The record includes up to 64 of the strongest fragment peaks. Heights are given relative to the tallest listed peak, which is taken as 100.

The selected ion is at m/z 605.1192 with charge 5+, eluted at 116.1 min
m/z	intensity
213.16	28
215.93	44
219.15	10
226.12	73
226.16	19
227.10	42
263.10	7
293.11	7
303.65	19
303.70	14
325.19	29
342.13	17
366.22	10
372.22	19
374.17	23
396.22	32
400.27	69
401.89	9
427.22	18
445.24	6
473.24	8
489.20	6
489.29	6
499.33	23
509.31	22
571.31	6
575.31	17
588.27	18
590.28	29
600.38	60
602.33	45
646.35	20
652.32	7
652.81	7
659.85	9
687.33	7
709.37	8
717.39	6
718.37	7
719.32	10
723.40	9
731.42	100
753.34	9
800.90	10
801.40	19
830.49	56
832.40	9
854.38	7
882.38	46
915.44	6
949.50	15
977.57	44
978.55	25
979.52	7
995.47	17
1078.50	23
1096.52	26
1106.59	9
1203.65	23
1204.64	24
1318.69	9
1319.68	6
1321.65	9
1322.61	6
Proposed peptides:
- YPLTDYELTPQVAIVDPEFVMTVPKR: very strong
Modifications: none | Mass error: +0.9 ppm | Cleavages seen: 16 of 25 | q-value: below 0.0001 | Source protein: Aldehyde-alcohol dehydrogenase (adhE, A0AAX1K2M4) | Protein positions: 644-669 | Precursor neutral mass: 3020.560 Da
Matched peaks:
213.16: int IV
226.12: int PQ
226.16: int PK
227.10: int PE
293.11: int YE
325.19: int PQV
342.13: int DPE
366.22: y6++
374.17: int PEF
396.22: int PQVA
400.27: y3
401.89: y10+++
427.22: int PLTD
473.24: int PEFV
489.20: int DPEF
489.29: y8++
499.33: y4
509.31: int PQVAI
590.28: b5
600.38: y5
602.33: y10++
659.85: y11++
709.37: y12++
719.32: int PLTDYE
731.42: y6
753.34: b6
830.49: y7
882.38: b7
977.57: y8
995.47: b8
1078.50: b9-H2O
1096.52: b9
1106.59: y9
1203.65: y10
1204.64: y10 M+1
1318.69: y11
1321.65: b11

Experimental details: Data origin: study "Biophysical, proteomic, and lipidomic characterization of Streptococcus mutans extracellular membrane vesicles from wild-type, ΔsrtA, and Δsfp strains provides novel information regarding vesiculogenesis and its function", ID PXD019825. The sample is from Streptococcus mutans serotype C. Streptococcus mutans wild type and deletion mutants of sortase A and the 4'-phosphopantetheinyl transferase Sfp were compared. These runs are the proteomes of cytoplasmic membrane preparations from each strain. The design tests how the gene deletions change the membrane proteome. Experimental condition: material: cytoplasmic membrane; medium: Terleckyj defined medium; genotype: wild type. Proteolysis was carried out with trypsin. Instrument: Q Exactive HF.